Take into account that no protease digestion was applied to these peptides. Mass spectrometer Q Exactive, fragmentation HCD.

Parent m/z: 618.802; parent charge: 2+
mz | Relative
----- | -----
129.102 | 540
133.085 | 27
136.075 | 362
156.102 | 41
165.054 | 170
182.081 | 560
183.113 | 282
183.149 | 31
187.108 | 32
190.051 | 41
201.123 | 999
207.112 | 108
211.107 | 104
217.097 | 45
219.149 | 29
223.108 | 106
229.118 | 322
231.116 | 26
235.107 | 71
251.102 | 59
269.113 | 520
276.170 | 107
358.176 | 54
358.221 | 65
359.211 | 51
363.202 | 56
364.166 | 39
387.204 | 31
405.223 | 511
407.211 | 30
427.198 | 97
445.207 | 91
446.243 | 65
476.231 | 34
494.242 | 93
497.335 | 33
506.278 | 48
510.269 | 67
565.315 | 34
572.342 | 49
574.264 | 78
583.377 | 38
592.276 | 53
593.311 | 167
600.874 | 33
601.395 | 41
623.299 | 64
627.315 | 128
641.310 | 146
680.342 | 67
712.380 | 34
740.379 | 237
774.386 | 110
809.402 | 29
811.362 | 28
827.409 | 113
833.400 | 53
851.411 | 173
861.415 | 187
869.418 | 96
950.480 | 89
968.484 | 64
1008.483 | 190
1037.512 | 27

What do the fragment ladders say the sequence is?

Neutral mass 1235.589 Da (precursor m/z 618.802, 2+).

The y ladder begins at 19.018 (water plus a proton) and is read from the C-terminus:
y1 182.081: +163.063 = Y
y2 269.113: +87.032 = S
y? 627.315: +358.202 = an open gap
y? 774.386: +147.071 = F
y? 861.415: +87.029 = S
y? 1008.483: +147.068 = F
Difference between MH+ and the last y ion: 228.11 = perhaps D + L/I, or E + V (order unknown)

In the b series, reading runs from the N-terminus and begins at a proton (1.007):
b2 229.118: +228.111 = perhaps D + L/I, or E + V, or M + P (order unknown)
b? 869.418: +640.300 = an open gap
b? 968.484: +99.066 = V
Delta (MH+ - H2O - last b): 250.10 = perhaps S + Y (order unknown)

Given the precursor mass, the b ion at 869.418 and the y ion at 627.315 break bonds that are 259.13 apart: perhaps C + R, or K + M (order unknown)

These singly charged ions give only part of the sequence: <gap 228.111>FSF<gap 259.13>VSY.

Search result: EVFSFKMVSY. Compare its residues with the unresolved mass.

228.111 = EV (calculated 228.111)
259.13 = KM (calculated 259.135)
The whole peptide comes to 1235.590 Da, against 1235.589 measured.

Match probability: 99%
Peaks accounted for: 201.123 = a2 | 182.081 = y1 | 269.113 = y2 | 136.075 = imm Y | 229.118 = b2 | 1008.483 = y8 | 861.415 = y7 | 851.411 = b7-H2O | 627.315 = y5 | 774.386 = y6 | 207.112 = int(FS-CO) | 276.170 = int(FK) | 211.107 = b2-H2O | 869.418 = b7 | 494.242 = int(SFKM) | 445.207 = b4-H2O | 950.480 = b8-H2O | 235.107 = int(FS) | 510.269 = int(FSFK) | 446.243 = int(KMVS) | 968.484 = b8 | 251.102 = y2-H2O | 363.202 = int(SFK) | 358.176 = b3-H2O | 592.276 = b5-H2O | 359.211 = int(KMV) | 506.278 = int(FKMV) | 217.097 = int(FS-H2O) | 476.231 = b8-NH3²⁺ | 187.108 = int(VS) | 407.211 = int(FKM) | 1037.512 = b9-H2O | 231.116 = int(MV)